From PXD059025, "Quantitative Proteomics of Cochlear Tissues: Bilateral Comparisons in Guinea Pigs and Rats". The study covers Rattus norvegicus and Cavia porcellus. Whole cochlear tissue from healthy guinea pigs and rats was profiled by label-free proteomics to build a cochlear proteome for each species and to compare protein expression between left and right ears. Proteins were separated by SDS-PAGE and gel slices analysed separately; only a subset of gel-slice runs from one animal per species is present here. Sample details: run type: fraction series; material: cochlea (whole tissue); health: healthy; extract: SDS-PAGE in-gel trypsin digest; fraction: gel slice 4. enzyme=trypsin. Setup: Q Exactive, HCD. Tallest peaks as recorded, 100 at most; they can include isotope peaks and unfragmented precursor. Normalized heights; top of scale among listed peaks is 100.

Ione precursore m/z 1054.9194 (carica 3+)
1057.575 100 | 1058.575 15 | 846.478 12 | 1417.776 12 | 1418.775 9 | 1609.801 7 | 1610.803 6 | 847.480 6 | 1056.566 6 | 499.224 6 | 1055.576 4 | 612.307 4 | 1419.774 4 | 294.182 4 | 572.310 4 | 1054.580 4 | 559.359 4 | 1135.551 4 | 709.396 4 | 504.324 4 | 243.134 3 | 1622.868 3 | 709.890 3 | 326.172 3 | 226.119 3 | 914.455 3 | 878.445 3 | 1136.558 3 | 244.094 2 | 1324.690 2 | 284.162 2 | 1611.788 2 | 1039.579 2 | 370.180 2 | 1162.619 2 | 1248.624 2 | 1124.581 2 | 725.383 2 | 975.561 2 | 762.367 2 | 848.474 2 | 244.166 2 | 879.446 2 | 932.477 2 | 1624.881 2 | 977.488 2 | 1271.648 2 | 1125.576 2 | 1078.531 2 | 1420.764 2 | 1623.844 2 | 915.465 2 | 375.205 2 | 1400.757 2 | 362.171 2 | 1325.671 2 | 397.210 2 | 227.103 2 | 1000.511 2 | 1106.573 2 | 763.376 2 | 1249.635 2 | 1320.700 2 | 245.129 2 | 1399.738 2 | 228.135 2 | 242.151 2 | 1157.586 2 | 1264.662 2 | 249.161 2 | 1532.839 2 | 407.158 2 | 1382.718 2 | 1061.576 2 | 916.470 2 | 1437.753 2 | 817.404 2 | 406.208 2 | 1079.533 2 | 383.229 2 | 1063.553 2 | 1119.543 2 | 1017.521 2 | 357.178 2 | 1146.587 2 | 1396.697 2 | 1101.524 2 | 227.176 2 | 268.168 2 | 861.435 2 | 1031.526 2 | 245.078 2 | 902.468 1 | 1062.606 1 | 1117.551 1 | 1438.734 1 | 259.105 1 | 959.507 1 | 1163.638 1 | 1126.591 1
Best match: VLTSLDQYLELVGNSLPGTTSKPGSTPIFK
Posterior probability: 0.60
Alternatives: nothing close
Precursor neutral mass: 3161.736 Da
Peaks accounted for:
* 846.478 = y8
* 1417.776 = y14
* 1418.775 = y14 13C
* 847.480 = y8 13C
* 1056.566 = y21-H2O++
* 1419.774 = y14 13C2
* 294.182 = y2
* 709.396 = y14++
* 504.324 = y4
* 1162.619 = b10
* 1400.757 = y14-NH3
* 1320.700 = y13
* 1399.738 = y14-H2O
* 383.229 = b4-H2O
* 902.468 = b8-H2O